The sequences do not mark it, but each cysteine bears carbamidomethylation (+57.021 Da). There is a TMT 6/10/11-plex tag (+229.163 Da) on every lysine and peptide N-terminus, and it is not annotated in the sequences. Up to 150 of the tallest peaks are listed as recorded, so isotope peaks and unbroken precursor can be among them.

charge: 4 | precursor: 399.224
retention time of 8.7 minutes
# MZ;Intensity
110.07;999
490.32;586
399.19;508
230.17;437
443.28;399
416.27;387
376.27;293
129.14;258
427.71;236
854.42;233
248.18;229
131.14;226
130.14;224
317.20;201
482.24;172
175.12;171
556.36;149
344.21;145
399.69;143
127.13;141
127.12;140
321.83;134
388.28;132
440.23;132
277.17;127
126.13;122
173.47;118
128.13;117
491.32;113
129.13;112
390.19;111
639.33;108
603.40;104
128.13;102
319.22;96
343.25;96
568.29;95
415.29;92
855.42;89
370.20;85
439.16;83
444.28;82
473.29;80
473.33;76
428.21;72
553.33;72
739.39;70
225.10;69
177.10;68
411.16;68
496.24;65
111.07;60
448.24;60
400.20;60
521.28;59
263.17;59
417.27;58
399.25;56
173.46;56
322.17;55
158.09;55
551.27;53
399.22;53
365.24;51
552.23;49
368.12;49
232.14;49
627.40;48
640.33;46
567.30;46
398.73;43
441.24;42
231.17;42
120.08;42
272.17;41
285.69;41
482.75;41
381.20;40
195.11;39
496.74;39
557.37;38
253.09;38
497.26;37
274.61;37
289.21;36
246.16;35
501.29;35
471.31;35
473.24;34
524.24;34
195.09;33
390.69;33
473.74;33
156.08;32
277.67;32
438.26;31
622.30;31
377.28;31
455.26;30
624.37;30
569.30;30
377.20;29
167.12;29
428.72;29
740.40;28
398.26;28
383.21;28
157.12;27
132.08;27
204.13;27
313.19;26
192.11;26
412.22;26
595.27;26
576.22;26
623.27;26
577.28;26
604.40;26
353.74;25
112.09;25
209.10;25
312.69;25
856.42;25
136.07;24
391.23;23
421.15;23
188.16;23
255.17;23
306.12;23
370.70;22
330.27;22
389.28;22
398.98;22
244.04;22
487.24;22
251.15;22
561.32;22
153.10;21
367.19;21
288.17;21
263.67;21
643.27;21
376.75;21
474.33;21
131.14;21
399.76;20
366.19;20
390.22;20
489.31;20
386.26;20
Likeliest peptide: SVHADDHINK 0.99
PTMs: only the fixed ones | Elemental formula: C63[13C]8H114N18[15N]2O21 | Bonds covered: 9 of 9 | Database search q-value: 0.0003 | Protein: Putative pyridoxal phosphate binding protein (CTHT_0003130, G0RZJ0) | Measured neutral mass: 1592.867 Da | Order taken from the database: none
Identified fragments:
mz,ion
376.27,y1
490.32,y2
603.40,y3
521.28,y7++
317.20,b1
416.27,b2
553.33,b3
277.17,b3++
624.37,b4
312.69,b4++
739.39,b5
370.20,b5++
854.42,b6
427.71,b6++
496.24,b7++
473.29,y2-NH3
487.24,b7-H2O++
289.21,a1
388.28,a2
399.22,parent++++
209.10,int(HA)
225.10,int(DH-CO)
251.15,int(HI)
253.09,int(DH)
368.12,int(DDH)
439.16,int(HADD)
110.07,immonium H
230.17,whole tag
126.13,reporter
127.12,reporter
127.13,reporter
128.13,reporter
128.13,reporter
129.13,reporter
129.14,reporter
130.14,reporter
131.14,reporter
131.14,reporter
111.07,immonium H isotope
231.17,whole tag isotope
277.67,b3++ isotope
370.70,b5++ isotope
377.28,y1 isotope
389.28,a2 isotope
417.27,b2 isotope
428.21,b6++ isotope
428.72,b6++ 2nd isotope
491.32,y2 isotope
496.74,b7++ isotope
604.40,y3 isotope
740.40,b5 isotope
855.42,b6 isotope
856.42,b6 2nd isotope
Likely interfering peptide: NVLAQGHAR [z=3] - y1 175.12, y2 246.16, y3 383.21, y4 440.23, b2 443.28, b3 556.36, y5 568.29, b4 627.40, y6 639.33

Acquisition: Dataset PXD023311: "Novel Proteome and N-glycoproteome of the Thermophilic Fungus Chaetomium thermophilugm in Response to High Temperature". Sample: Thermochaetoides thermophila. Proteolytic enzyme: trypsin. Peptides were fragmented with HCD and the spectra were recorded on Q Exactive Plus.